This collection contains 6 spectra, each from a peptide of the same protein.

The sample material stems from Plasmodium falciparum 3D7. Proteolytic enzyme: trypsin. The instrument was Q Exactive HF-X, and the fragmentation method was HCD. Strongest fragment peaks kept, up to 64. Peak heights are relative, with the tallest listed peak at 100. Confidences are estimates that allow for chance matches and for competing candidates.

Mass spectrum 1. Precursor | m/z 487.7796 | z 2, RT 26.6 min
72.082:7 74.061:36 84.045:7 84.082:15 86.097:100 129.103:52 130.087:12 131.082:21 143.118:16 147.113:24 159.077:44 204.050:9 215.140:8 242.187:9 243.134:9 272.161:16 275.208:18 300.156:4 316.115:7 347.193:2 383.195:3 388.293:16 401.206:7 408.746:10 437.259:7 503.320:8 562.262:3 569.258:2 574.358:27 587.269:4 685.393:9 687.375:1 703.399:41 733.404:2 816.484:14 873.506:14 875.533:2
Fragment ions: a1 74.061 | immonium E-H2O 84.045 | immonium K-NH3 84.082 | immonium L/I 86.097 | y1-H2O 129.103 | y1-NH3 130.087 | a2 131.082 | y1 147.113 | b2 159.077 | internal LE-CO 215.140 | internal IK 242.187 | internal LE 243.134 | b3 272.161 | y2 275.208 | internal GLE 300.156 | internal EAD 316.115 | b4-H2O 383.195 | y3 388.293 | b4 401.206 | y7 2+ 408.746 | y8 2+ 437.259 | y4 503.320 | b6-H2O 569.258 | y5 574.358 | b6 587.269 | y6-H2O 685.393 | y6 703.399 | y7 816.484 | y8 873.506
Best hit: TGLEADIKK (confidence 0.99)

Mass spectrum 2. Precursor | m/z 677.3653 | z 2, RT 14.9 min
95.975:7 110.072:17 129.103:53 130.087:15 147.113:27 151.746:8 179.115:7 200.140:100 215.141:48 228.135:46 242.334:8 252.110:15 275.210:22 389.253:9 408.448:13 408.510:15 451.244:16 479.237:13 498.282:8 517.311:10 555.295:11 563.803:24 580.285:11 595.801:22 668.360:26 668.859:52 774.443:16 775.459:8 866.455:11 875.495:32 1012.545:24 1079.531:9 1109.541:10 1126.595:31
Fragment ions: immonium H 110.072 | y1-H2O 129.103 | y1-NH3 130.087 | y1 147.113 | a2 200.140 | b2 228.135 | internal NH 252.110 | y2 275.210 | y3 389.253 | a4 451.244 | b4 479.237 | y4 517.311 | y9-NH3 2+ 555.295 | y9 2+ 563.803 | b5 580.285 | b10-NH3 2+ 595.801 | parent-H2O 2+ 668.360 | parent-NH3 2+ 668.859 | y6 774.443 | y7 875.495 | y8 1012.545 | b9 1079.531 | y9 1126.595
Best hit: NINHTKEQNKK (confidence 0.99)

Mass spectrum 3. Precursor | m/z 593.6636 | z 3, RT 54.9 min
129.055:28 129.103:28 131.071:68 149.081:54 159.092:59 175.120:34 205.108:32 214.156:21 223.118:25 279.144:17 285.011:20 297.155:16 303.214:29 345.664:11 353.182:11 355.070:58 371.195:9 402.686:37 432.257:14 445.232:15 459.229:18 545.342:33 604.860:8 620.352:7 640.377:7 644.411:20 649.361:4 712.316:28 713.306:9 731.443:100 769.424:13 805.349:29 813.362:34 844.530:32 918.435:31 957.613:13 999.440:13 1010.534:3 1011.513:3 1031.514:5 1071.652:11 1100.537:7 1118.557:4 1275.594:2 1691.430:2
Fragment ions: y1 175.120 | a2 214.156 | y2 303.214 | b6-H2O 2+ 345.664 | b3-H2O 353.182 | b3 371.195 | b7-H2O 2+ 402.686 | y3 432.257 | b8-H2O 2+ 459.229 | y4 545.342 | y10 2+ 604.860 | y11 2+ 640.377 | y5 644.411 | y6 731.443 | y13 2+ 769.424 | b7-NH3 805.349 | y7 844.530 | b8-NH3 918.435 | y8 957.613 | b9-NH3 1031.514 | y9 1071.652 | b10-NH3 1118.557
Best hit: QLEEAHNLISVLEKR (confidence 0.99)

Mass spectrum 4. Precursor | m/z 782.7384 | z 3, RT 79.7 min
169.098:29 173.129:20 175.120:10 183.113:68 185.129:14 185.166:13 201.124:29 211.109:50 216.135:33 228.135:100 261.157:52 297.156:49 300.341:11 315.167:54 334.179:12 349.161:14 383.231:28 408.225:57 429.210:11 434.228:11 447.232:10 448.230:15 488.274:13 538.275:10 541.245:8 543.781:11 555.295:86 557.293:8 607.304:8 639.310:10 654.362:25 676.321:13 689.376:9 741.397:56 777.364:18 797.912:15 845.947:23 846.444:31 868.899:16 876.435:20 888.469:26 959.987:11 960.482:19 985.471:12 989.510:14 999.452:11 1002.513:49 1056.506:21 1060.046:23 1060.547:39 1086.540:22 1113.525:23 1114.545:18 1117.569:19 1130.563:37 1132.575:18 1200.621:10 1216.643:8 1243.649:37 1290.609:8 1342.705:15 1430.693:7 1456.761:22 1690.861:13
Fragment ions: internal SL-CO 173.129 | internal SL-H2O 183.113 | internal SL 201.124 | b2-NH3 211.109 | b2 228.135 | y2 261.157 | b3-H2O 297.156 | b3 315.167 | internal FSV 334.179 | internal NPH 349.161 | y3 408.225 | internal NSLN 429.210 | internal PHNV 448.230 | y4-NH3 538.275 | y4 555.295 | b6-NH3 639.310 | y5 654.362 | internal PHNVLQ 689.376 | y6 741.397 | y14 2+ 845.947 | y14 2+ isotope 846.444 | y7 888.469 | y16 2+ 959.987 | y16 2+ isotope 960.482 | y8-NH3 985.471 | y8 1002.513 | y18 2+ 1060.046 | y18 2+ isotope 1060.547 | b10-NH3 1086.540 | y9-NH3 1113.525 | y9 1130.563 | b11 1216.643 | y10 1243.649 | y11 1342.705 | y12 1456.761 | y14 1690.861
Best hit: LNSLNNPHNVLQNFSVFFNK (confidence 0.99)

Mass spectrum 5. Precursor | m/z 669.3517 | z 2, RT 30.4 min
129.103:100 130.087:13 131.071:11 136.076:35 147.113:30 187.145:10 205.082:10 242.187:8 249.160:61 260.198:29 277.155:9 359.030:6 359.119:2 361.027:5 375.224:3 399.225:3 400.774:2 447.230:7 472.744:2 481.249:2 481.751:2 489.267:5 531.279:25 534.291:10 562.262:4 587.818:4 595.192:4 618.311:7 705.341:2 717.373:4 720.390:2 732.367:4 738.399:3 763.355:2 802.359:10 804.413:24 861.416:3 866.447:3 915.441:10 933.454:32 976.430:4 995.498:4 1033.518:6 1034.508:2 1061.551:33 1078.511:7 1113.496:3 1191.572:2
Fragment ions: y1-H2O 129.103 | y1-NH3 130.087 | immonium Y 136.076 | y1 147.113 | y2-H2O 242.187 | a2 249.160 | y2 260.198 | b2 277.155 | internal END 359.119 | y3 375.224 | y4 489.267 | y9 2+ 531.279 | b4 534.291 | y10 2+ 587.818 | y5 618.311 | y6 717.373 | b6 720.390 | y7 804.413 | y8-H2O 915.441 | y8 933.454 | y9 1061.551 | b9 1078.511
Best hit: YIKESVENDIK (confidence 0.99)

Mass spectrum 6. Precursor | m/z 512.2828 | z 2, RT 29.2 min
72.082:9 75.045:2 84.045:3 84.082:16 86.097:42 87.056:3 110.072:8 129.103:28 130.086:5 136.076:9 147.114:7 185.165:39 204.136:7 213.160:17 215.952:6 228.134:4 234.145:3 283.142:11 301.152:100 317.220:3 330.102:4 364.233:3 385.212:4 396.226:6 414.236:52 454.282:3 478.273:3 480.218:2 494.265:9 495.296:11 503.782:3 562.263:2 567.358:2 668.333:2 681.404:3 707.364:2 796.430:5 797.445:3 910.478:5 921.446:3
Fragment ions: immonium K-NH3 84.082 | immonium L/I 86.097 | immonium N 87.056 | immonium H 110.072 | y1-H2O 129.103 | y1-NH3 130.086 | y1 147.114 | y2 204.136 | b2 228.134 | y3 317.220 | internal LHL 364.233 | y4 454.282 | internal DNLH 480.218 | y5 567.358 | y6 681.404 | y7 796.430 | y8 910.478
Best hit: LNDNLHLGK (confidence 0.99)

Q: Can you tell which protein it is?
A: Merozoite surface protein 1 (MSP1, Q8I0U8).